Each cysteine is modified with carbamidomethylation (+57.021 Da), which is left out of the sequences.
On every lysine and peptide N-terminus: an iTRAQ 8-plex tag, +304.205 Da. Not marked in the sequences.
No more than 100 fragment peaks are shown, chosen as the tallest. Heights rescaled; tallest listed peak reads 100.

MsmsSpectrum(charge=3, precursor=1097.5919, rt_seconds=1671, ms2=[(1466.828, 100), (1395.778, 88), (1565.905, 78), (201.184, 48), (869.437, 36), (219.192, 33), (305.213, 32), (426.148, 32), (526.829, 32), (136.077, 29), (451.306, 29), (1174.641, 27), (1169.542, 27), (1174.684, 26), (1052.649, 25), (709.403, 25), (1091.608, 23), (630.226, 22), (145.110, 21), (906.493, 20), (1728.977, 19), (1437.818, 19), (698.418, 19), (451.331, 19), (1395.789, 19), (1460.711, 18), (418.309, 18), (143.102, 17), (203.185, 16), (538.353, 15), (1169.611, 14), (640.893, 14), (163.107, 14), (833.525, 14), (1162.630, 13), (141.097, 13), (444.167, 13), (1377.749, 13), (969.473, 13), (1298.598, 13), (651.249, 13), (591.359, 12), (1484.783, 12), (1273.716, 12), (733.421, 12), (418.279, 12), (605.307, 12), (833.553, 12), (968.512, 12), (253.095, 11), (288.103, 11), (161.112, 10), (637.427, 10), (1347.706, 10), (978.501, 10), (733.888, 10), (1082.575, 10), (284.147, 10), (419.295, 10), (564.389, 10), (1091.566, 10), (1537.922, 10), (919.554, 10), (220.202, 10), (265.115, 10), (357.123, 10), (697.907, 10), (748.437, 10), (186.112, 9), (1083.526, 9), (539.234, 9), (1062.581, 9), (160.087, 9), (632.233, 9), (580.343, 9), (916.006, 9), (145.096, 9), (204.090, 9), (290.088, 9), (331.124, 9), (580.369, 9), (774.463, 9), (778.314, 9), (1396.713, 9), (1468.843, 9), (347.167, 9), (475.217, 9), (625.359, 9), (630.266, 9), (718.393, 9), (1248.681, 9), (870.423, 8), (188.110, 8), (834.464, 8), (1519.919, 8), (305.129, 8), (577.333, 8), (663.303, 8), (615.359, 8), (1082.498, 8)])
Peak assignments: y2+ (580.369), y3+ (709.403), y4+ (869.437), y5+ (968.512), y8+ (1298.598), b4+ (1052.649), b4++ (526.829), b5++ (591.359), b6++ (640.893), b7+ (1395.789), b8+ (1466.828), b9+ (1565.905), b10+ (1728.977), b9-H2O++ (774.463), b11-H2O++ (906.493), p-H2O+++ (1091.566), internal ESN (331.124), imm. Y (136.077), tag ion (305.213)
Ranked matches:
- LKSDEVDAVYTYESNVCEEK: 99%
Theoretical neutral mass: 3289.6792 Da
Share of listed intensity explained: 31%
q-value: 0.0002
Protein match: MD-2-related lipid-recognition domain-containing protein (Ahy_B07g088299, A0A444YE32)
Position in protein: 84-103
Protein's organism: Arachis hypogaea
Precursor neutral mass: 3289.754 Da
Order taken from the database: L1-D4, T11-Y12, E13-N15, E19-K20

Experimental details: The sample originates from Arachis hypogaea. Sample conditions: run type: fraction series; material: shell; extract: high-pH reversed-phase peptide fraction; itraq channels: mixed treatment conditions. The peptides result from digestion with trypsin. Instrument = TripleTOF 5600.